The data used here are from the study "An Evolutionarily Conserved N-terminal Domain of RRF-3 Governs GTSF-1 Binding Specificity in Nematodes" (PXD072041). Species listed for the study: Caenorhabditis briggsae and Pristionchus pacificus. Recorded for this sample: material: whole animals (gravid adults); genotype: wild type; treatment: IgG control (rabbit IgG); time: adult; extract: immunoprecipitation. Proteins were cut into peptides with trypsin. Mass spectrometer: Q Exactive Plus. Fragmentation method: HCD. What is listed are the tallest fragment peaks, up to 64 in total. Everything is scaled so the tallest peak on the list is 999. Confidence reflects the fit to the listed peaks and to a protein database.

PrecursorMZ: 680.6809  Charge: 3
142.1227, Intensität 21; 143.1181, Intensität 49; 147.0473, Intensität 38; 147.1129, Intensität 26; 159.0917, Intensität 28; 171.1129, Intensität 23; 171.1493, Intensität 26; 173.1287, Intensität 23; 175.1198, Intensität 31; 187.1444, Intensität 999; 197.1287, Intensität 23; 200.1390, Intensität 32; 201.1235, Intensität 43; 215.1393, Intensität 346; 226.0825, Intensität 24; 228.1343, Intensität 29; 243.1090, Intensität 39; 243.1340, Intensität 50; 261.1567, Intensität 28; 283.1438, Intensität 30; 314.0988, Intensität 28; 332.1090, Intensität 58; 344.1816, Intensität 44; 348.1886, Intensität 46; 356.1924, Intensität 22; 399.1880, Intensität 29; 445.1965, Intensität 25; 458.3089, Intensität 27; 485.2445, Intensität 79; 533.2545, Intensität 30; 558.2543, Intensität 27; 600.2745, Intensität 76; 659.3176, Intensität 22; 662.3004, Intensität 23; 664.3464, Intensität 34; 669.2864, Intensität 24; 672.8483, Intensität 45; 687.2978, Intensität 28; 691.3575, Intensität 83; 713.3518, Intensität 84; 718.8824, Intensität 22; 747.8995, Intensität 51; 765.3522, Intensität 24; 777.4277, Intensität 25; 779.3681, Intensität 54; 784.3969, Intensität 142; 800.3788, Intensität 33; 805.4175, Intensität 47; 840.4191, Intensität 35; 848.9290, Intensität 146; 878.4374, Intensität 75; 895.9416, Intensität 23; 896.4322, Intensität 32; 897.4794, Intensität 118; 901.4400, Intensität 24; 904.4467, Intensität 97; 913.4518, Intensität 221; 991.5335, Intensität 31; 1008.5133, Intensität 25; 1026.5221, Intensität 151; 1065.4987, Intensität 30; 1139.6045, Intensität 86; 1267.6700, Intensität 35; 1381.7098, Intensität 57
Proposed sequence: TLESDINQLEIALDHSNK
Match confidence: secure, 99%
PTMs: none
Formula: C86H142N24O33
Monoisotopic mass: 2039.0171 Da
Precursor mass error: +1.8 ppm
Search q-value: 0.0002
From protein: Myo-1 (WBGene00117765, A0A2A6B5H4)
Location: 1566-1583
Species: Pristionchus pacificus
Observed mass: 2039.021 Da
Peaks accounted for:
| m/z | ion |
|---|---|
| 147.1129 | y1 |
| 261.1567 | y2 |
| 348.1886 | y3 |
| 485.2445 | y4 |
| 600.2745 | y5 |
| 713.3518 | y6 |
| 784.3969 | y7 |
| 897.4794 | y8 |
| 1026.5221 | y9 |
| 1139.6045 | y10 |
| 1267.6700 | y11 |
| 1381.7098 | y12 |
| 691.3575 | y12^2 |
| 747.8995 | y13^2 |
| 805.4175 | y14^2 |
| 848.9290 | y15^2 |
| 913.4518 | y16^2 |
| 215.1393 | b2 |
| 344.1816 | b3 |
| 1008.5133 | y9-H2O |
| 840.4191 | y15-NH3^2 |
| 904.4467 | y16-H2O^2 |
| 197.1287 | b2-H2O |
| 187.1444 | a2 |
| 200.1390 | int IN-CO |
| 228.1343 | int IN |
| 243.1090 | int NQ |
| 243.1340 | int LE |
| 314.0988 | int ESD-H2O |
| 332.1090 | int ESD |
| 356.1924 | int INQ |
| 445.1965 | int LESD |